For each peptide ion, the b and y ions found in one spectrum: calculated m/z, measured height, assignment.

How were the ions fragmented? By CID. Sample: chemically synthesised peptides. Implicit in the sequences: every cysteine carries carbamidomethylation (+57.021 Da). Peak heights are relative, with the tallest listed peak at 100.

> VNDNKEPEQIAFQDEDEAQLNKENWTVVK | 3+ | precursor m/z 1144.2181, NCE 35
- 446.2973;1.00 [y(4)]
- 571.2834;3.00 [b(5)]
- 584.2856;1.00 [b(10)++]
- 632.3766;1.00 [y(5)]
- 700.3260;13.00 [b(6)]
- 715.3936;4.00 [y(12)++]
- 746.4196;4.00 [y(6)]
- 779.9149;9.00 [y(13)++]
- 797.3788;1.00 [b(7)]
- 814.8812;1.00 [b(14)++]
- 837.4283;3.00 [y(14)++]
- 875.4622;4.00 [y(7)]
- 901.9496;8.00 [y(15)++]
- 926.4214;2.00 [b(8)]
- 936.9160;1.00 [b(16)++]
- 959.4631;5.00 [y(16)++]
- 1003.5571;4.00 [y(8)]
- 1023.4924;7.00 [y(17)++]
- 1054.4800;3.00 [b(9)]
- 1097.0266;5.00 [y(18)++]
- 1100.9851;3.00 [b(19)++]
- 1117.6000;8.00 [y(9)]
- 1132.5452;14.00 [y(19)++]
- 1167.5641;3.00 [b(10)]
- 1189.0872;7.00 [y(20)++]
- 1214.5486;1.00 [b(21)++]
- 1230.6841;6.00 [y(10)]
- 1238.6012;3.00 [b(11)]
- 1253.1165;4.00 [y(21)++]
- 1317.6377;2.00 [y(22)++]
- 1343.1173;3.00 [b(23)++]
- 1358.7427;11.00 [y(11)]
- 1366.1641;100.00 [y(23)++]
- 1385.6696;3.00 [b(12)]
- 1429.7798;3.00 [y(12)]
- 1430.6854;22.00 [y(24)++]
- 1493.1785;2.00 [b(25)++]
- 1494.7329;3.00 [y(25)++]
- 1513.7281;2.00 [b(13)]
- 1543.7023;2.00 [b(26)++]
- 1551.7544;1.00 [y(26)++]
- 1558.8224;3.00 [y(13)]
- 1593.2366;2.00 [b(27)++]
- 1628.7551;3.00 [b(14)]
- 1642.7708;4.00 [b(28)++]
- 1673.8494;2.00 [y(14)]
- 1802.8920;2.00 [y(15)]
- 1872.8246;2.00 [b(16)]
- 1917.9188;1.00 [y(16)]

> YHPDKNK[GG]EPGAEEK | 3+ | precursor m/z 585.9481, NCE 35
- 276.1554;1.00 [y(2)]
- 301.1295;22.00 [b(2)]
- 563.7675;2.00 [b(8)++]
- 622.3175;3.00 [y(10)++]
- 630.3093;5.00 [y(6)]
- 728.3574;100.00 [y(12)++]
- 740.8444;4.00 [b(12)++]

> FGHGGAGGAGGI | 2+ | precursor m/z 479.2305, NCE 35
- 189.1234;20.00 [y(2)]
- 246.1448;28.00 [y(3)]
- 317.1819;9.00 [y(4)]
- 342.1561;7.00 [b(3)]
- 356.6617;9.00 [b(9)++]
- 374.2034;10.00 [y(5)]
- 385.1725;21.00 [b(10)++]
- 399.1775;39.99 [b(4)]
- 405.6963;16.00 [y(11)++]
- 413.6832;100.00 [b(11)++]
- 431.2249;31.01 [y(6)]
- 456.1990;91.02 [b(5)]
- 502.2620;5.00 [y(7)]
- 527.2361;27.00 [b(6)]
- 559.2834;4.00 [y(8)]
- 584.2576;18.01 [b(7)]
- 616.3049;10.00 [y(9)]
- 641.2791;21.00 [b(8)]
- 712.3162;99.02 [b(9)]
- 753.3638;1.00 [y(10)]
- 769.3376;70.02 [b(10)]
- 810.3853;1.00 [y(11)]
- 826.3591;85.99 [b(11)]

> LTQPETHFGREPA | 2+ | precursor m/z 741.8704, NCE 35
- 343.1976;3.00 [b(3)]
- 407.2037;2.00 [y(7)++]
- 440.2504;1.00 [b(4)]
- 457.7276;6.00 [y(8)++]
- 472.2514;4.00 [y(4)]
- 477.7376;1.00 [b(8)++]
- 522.2489;1.00 [y(9)++]
- 529.2729;29.00 [y(5)]
- 569.2930;2.00 [b(5)]
- 570.7753;75.00 [y(10)++]
- 584.2989;6.00 [b(10)++]
- 634.8046;14.00 [y(11)++]
- 648.8202;41.99 [b(11)++]
- 670.3406;2.00 [b(6)]
- 676.3413;37.01 [y(6)]
- 685.3284;16.00 [y(12)++]
- 697.3466;10.00 [b(12)++]
- 807.3995;11.00 [b(7)]
- 813.4002;20.00 [y(7)]
- 914.4479;18.99 [y(8)]
- 954.4680;23.00 [b(8)]
- 1011.4894;3.00 [b(9)]
- 1043.4905;5.00 [y(9)]
- 1140.5432;100.00 [y(10)]
- 1167.5906;5.00 [b(10)]
- 1268.6018;3.00 [y(11)]
- 1296.6332;13.00 [b(11)]

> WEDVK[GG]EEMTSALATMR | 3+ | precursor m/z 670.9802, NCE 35
- 204.1072;2.00 [y(3)++]
- 239.6257;3.00 [y(4)++]
- 296.1678;8.00 [y(5)++]
- 306.1594;10.00 [y(2)]
- 316.1292;12.00 [b(2)]
- 375.2024;5.00 [y(7)++]
- 386.6848;4.00 [b(5)++]
- 407.2071;50.00 [y(3)]
- 425.7262;20.00 [y(8)++]
- 431.1561;17.00 [b(3)]
- 451.2061;5.00 [b(6)++]
- 478.2442;93.02 [y(4)]
- 491.2464;7.00 [y(9)++]
- 515.7274;9.00 [b(7)++]
- 530.2245;30.00 [b(4)]
- 555.7678;8.00 [y(10)++]
- 581.2477;31.01 [b(8)++]
- 591.3283;100.00 [y(5)]
- 620.2890;14.00 [y(11)++]
- 631.7715;39.99 [b(9)++]
- 662.3654;77.00 [y(6)]
- 675.2875;3.00 [b(10)++]
- 710.8061;45.00 [b(11)++]
- 741.3580;14.00 [y(12)++]
- 749.3975;58.98 [y(7)]
- 767.3481;50.98 [b(12)++]
- 772.3624;18.01 [b(5)]
- 790.8922;12.00 [y(13)++]
- 802.8667;38.99 [b(13)++]
- 848.4056;50.00 [y(14)++]
- 850.4451;30.00 [y(8)]
- 853.3905;27.00 [b(14)++]
- 901.4050;17.00 [b(6)]
- 912.9269;18.99 [y(15)++]
- 918.9108;16.00 [b(15)++]
- 981.4856;9.00 [y(9)]
- 1030.4476;10.00 [b(7)]
- 1110.5282;1.00 [y(10)]
- 1161.4882;9.00 [b(8)]
- 1239.5708;1.00 [y(11)]
- 1262.5358;2.00 [b(9)]

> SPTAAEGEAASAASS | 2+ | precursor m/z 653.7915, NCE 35
- 193.0819;10.34 [y(2)]
- 264.1190;6.90 [y(3)]
- 335.1561;6.90 [y(4)]
- 422.1881;27.59 [y(5)]
- 428.2140;27.59 [b(5)]
- 493.2253;10.34 [y(6)]
- 557.2566;34.47 [b(6)]
- 564.2624;34.47 [y(7)]
- 614.2780;27.59 [b(7)]
- 693.3050;3.45 [y(8)]
- 743.3206;37.92 [b(8)]
- 750.3264;24.14 [y(9)]
- 814.3577;24.14 [b(9)]
- 879.3690;31.04 [y(10)]
- 885.3948;55.18 [b(10)]
- 950.4061;10.34 [y(11)]
- 972.4269;20.69 [b(11)]
- 1043.4640;41.37 [b(12)]
- 1114.5011;100.00 [b(13)]

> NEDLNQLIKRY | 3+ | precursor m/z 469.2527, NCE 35
- 233.6423;2.00 [y(3)++]
- 244.0928;12.00 [b(2)]
- 290.1843;2.00 [y(4)++]
- 346.7263;6.00 [y(5)++]
- 359.1198;3.00 [b(3)]
- 410.7556;5.00 [y(6)++]
- 524.3191;21.00 [y(8)++]
- 579.3613;1.00 [y(4)]
- 581.8326;100.00 [y(9)++]
- 646.3539;10.00 [y(10)++]
- 692.4454;2.00 [y(5)]